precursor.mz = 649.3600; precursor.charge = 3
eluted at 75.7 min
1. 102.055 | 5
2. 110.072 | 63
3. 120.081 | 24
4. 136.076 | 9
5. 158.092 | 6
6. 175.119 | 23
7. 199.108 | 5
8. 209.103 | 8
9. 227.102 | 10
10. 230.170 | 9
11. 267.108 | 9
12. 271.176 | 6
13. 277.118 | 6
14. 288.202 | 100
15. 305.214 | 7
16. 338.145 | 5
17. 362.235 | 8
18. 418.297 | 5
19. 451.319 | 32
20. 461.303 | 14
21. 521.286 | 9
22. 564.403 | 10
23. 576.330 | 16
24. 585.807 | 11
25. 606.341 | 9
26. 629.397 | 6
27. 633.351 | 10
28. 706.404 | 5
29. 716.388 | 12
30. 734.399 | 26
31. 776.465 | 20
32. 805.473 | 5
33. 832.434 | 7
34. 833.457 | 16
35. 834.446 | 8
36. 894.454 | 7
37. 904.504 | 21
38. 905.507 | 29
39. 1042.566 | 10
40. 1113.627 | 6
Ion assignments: [(102.06, "imm(E)"), (110.07, "imm(H)"), (120.08, "imm(F)"), (158.09, "y1-NH3"), (175.12, "y1"), (209.10, "int(AH)"), (267.11, "int(HE)"), (271.18, "y2-NH3"), (277.12, "int(EF)"), (288.20, "y2"), (305.21, "whole tag"), (338.15, "int(AHE)"), (362.24, "b1"), (461.30, "b2"), (521.29, "b8 2+"), (576.33, "b3"), (585.81, "b9 2+"), (629.40, "y5"), (633.35, "b4"), (706.40, "a5"), (716.39, "b5-H2O"), (734.40, "b5"), (776.47, "y6"), (904.50, "b7"), (905.51, "y7"), (1042.57, "y8")]
Possible identities:
- [TMTpro]-GVN[Deamidated]GTVAHEFIIDLR - 99%
PTMs: a TMTpro tag on the N-terminus and deamidation on N3; Chemical formula: C81[13C]7H141N21[15N]2O26; Theoretical neutral mass: 1945.0594 Da; Share of listed intensity explained: 77%; Bond coverage: 11 of 14; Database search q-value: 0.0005; Order taken from the database: V6-A7, I11-D13

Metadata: Material from Arabidopsis thaliana was analysed. The study asks how autophagy contributes to acquired thermotolerance in Arabidopsis lacking the HSP70 co-chaperone FES1a. atg7 and atg7 fes1a seedlings were heat-acclimated, exposed to lethal heat stress and allowed to recover for 24 h, with unstressed seedlings as controls, in three biological replicates. Proteomes were compared by TMT quantitative proteomics. Recorded for this sample: material: seedlings; medium: MS solid medium. Proteolytic enzyme: trypsin. The measurements used Q Exactive HF as the mass spectrometer and HCD for fragmentation.